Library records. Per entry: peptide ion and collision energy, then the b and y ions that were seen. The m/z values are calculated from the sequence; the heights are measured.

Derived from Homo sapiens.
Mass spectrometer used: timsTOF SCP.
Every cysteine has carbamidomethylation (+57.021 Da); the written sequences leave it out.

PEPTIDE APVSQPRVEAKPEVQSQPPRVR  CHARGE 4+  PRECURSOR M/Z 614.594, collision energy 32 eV
420.246 51 <y7++>; 483.256 62 <b5+>; 484.275 61 <y8++>; 598.331 100 <y10++>;
624.394 28 <y5+>; 630.857 15 <b12++>; 646.857 55 <y11++>; 835.478 8 <b8+>;
967.543 77 <y8+>

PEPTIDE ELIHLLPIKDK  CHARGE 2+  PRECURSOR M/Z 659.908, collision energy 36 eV
243.134 47 <b2+>; 262.140 43 <y2+>; 390.235 100 <y3+>; 493.277 55 <b4+>;
600.372 37 <y5+>; 606.361 48 <b5+>; 713.456 57 <y6+>; 719.445 33 <b6+>;
826.540 10 <y7+>; 929.582 28 <b8+>; 963.599 23 <y8+>

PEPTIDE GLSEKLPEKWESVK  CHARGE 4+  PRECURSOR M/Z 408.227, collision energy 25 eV
333.213 70 <y3+>; 388.719 100 <y6++>; 462.256 9 <y4+>; 501.766 80 <y8++>;
558.308 73 <y9++>; 628.366 34 <b6+>; 648.335 20 <y5+>; 686.877 42 <y11++>;
776.430 9 <y6+>; 905.473 15 <y7+>; 1002.525 56 <y8+>

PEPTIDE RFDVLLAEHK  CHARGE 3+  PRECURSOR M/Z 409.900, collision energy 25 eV
419.204 76 <b3+>; 484.251 92 <y4+>; 518.272 100 <b4+>; 597.336 34 <y5+>;
631.356 37 <b5+>; 815.477 63 <b7+>

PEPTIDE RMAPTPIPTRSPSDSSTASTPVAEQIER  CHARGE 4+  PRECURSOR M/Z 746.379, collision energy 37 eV
304.162 36 <y2+>; 327.673 92 <b6++>; 471.256 61 <y8++>; 521.780 75 <y9++>;
545.304 28 <y4+>; 557.286 22 <b5+>; 561.316 42 <b10++>; 604.832 73 <b11++>;
674.347 29 <y5+>; 745.384 46 <y6+>; 754.388 72 <b14++>; 767.423 52 <b7+>;
841.420 87 <b16++>; 844.452 33 <y7+>; 891.944 49 <b17++>; 927.462 35 <b18++>;
941.505 100 <y8+>; 1009.493 55 <y19++>; 1021.502 74 <b20++>; 1042.553 37 <y9+>;
1213.612 44 <y23++>

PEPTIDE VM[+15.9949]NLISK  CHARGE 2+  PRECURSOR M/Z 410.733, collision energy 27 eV
234.145 41 <y2+>; 347.229 82 <y3+>; 361.154 73 <b3+>; 460.313 100 <y4+>;
474.238 79 <b4+>; 574.356 63 <y5+>; 674.354 35 <b6+>; 721.391 61 <y6+>

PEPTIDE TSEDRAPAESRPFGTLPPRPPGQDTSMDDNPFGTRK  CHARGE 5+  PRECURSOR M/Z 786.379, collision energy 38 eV
353.206 62 <y6++>; 461.283 47 <y4+>; 467.741 100 <y8++>; 608.352 50 <y5+>;
634.290 63 <y11++>; 705.404 47 <y6+>; 801.879 34 <b15++>; 858.421 47 <b16++>;
1049.501 65 <y9+>

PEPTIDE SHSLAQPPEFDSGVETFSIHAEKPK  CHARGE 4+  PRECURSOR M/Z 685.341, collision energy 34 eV
225.098 19 <b2+>; 244.166 28 <y2+>; 312.130 32 <b3+>; 312.659 39 <b6++>;
355.203 38 <y6++>; 361.185 19 <b7++>; 372.261 20 <y3+>; 425.214 100 <b4+>;
455.261 23 <y8++>; 474.233 32 <b9++>; 496.251 49 <b5+>; 501.303 24 <y4+>;
528.795 27 <y9++>; 547.767 22 <b10++>; 572.340 22 <y5+>; 579.319 25 <y10++>;
605.280 29 <b11++>; 624.310 79 <b6+>; 643.841 41 <y11++>; 709.399 23 <y6+>;
721.363 8 <b7+>; 721.886 51 <y13++>; 765.402 25 <y14++>; 818.416 15 <b8+>;
822.483 18 <y7+>; 822.915 26 <y15++>; 896.449 17 <y16++>; 909.515 35 <y8+>;
915.421 22 <b17++>; 947.458 28 <b9+>; 960.971 25 <y17++>; 1009.497 19 <y18++>;
1056.584 19 <y9+>; 1058.023 30 <y19++>; 1157.631 13 <y10+>; 1286.674 15 <y11+>;
1296.585 21 <b12+>; 1353.607 9 <b13+>

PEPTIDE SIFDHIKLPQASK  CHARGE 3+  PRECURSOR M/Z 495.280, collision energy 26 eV
265.650 47 <y5++>; 305.182 51 <y3+>; 433.241 24 <y4+>; 442.782 40 <y8++>;
511.311 41 <y9++>; 526.300 42 <b9++>; 530.293 44 <y5+>; 568.825 95 <y10++>;
600.278 45 <b5+>; 642.359 100 <y11++>; 643.377 24 <y6+>; 698.901 39 <y12++>;
771.472 25 <y7+>; 841.457 38 <b7+>; 884.556 21 <y8+>; 1021.615 27 <y9+>